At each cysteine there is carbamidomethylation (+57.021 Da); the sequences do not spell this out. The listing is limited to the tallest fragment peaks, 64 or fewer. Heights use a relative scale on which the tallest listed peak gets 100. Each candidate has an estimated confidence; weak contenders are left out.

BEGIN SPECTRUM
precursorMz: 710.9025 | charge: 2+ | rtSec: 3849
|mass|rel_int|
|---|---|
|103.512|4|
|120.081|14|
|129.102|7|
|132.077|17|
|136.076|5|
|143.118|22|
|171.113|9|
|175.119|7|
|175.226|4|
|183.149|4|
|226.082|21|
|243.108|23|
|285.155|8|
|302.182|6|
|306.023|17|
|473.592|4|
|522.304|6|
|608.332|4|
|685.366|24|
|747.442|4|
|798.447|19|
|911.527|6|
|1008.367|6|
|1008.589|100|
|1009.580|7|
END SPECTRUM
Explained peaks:
y1 +R: 175.12
y4 +SIF: 522.30
y5 +Y: 685.37
y6 +I: 798.45
y7 +I: 911.53
y8 +P: 1008.59
b2 +GI: 171.11
b3 +N: 285.16
a2: 143.12
internal-NQ: 243.11
Imm-F: 120.08
Imm-Y: 136.08
Candidate peptides:
1) GINQPIIYSIFR (0.99)
Calculated monoisotopic mass: 1419.7874 Da; Precursor error: +2.1 ppm; Matched intensity: 70%; Bond coverage: 8 of 11; Protein: Cadherin-related family member 5 (CDHR5, Q9HBB8); Position in protein: 282-293; Taxon: Homo sapiens; Precursor neutral mass: 1419.790 Da

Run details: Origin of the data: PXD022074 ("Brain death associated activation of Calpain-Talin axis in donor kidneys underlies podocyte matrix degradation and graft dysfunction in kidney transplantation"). organism=Homo sapiens. Conditions of this sample: run type: fraction series; material: kidney cortex biopsy, pooled; fraction: gel slice 08. For digestion, trypsin was used. Acquired on Q Exactive HF.